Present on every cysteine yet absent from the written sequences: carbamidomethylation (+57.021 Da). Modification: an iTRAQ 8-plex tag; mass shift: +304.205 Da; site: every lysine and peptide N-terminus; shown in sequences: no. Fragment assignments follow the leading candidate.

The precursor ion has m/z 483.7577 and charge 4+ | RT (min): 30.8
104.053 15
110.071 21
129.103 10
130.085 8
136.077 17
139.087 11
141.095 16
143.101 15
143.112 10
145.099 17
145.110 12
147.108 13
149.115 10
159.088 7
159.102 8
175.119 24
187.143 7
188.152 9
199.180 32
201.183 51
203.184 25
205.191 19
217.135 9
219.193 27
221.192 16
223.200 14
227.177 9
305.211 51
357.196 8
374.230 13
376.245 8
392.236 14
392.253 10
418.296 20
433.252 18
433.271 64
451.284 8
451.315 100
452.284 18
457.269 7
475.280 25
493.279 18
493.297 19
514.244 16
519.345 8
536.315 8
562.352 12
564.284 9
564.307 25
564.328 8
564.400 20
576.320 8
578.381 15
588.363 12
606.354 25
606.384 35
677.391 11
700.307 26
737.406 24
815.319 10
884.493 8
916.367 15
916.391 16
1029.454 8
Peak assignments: y1 = 175.119 | y4 = 514.244 | y6 = 700.307 | y7 = 815.319 | y8 = 916.367 | y9 = 1029.454 | b1 = 433.271 | b2 = 564.307 | b3 = 677.391 | a2 = 536.315 | imm(M) = 104.053 | imm(H) = 110.071 | intact tag = 305.211
Possible sequences:
1. QMLIIITDGESHDR, probability 0.99
Modifications: only the fixed ones
Monoisotopic mass: 1931.0089 Da
Matched intensity: 26%
Bonds covered: 9 of 13
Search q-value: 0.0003
Protein: VWFA domain-containing protein (COL6A6, A0ABI7ZNB0)
Neutral mass: 1931.002 Da
Stretches of unproven order: G9-E10, S11-D13

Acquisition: This sample is of Felis catus origin. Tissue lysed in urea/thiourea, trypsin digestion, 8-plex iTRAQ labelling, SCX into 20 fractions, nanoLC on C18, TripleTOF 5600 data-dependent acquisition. The sample: time: 7 days post-infection. The sample was digested using trypsin. Instrument = TripleTOF 5600.